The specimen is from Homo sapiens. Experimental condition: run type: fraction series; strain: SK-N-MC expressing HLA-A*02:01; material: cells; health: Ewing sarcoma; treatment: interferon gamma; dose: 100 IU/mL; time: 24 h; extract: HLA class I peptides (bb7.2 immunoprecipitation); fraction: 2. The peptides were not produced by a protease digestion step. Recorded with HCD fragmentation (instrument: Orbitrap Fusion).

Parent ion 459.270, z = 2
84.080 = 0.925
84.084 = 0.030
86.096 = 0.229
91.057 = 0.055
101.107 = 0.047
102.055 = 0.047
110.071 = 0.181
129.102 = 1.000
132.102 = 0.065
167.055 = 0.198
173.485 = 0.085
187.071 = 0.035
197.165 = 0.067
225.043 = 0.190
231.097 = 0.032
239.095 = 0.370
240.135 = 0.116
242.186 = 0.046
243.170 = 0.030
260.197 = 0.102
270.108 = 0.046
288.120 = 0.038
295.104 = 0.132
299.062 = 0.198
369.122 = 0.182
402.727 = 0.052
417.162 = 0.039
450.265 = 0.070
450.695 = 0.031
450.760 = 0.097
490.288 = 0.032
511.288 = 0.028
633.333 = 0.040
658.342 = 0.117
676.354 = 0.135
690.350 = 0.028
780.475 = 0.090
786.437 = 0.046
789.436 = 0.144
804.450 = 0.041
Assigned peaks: y1 +L = 132.102; y2 +K = 260.197; y4 +TE = 490.288; y6 +GE = 676.354; y7 +L = 789.436; b2 +KL = 242.186; b6 = 658.342; b7 +K = 786.437; y2-17 = 243.170; b5-18 = 511.288; a1 = 101.107; p-18(2+) = 450.265; p-17(2+) = 450.760; int GET-18 = 270.108; int GET = 288.120; int GETE = 417.162; imm(K-17) = 84.080; imm(L/I) = 86.096; imm(E) = 102.055
Sequences that fit:
- KLGETEKL - almost certain
PTMs: none; Elemental formula: C40H72N10O14; Monoisotopic mass: 916.5229 Da; Bond coverage: 5 of 7; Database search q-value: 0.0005; Protein match: Importin subunit alpha-1 (KPNA2, P52292); Residues: 453-460; Species: Homo sapiens; Neutral mass: 916.525 Da; Order taken from the database: G3-E4, T5-E6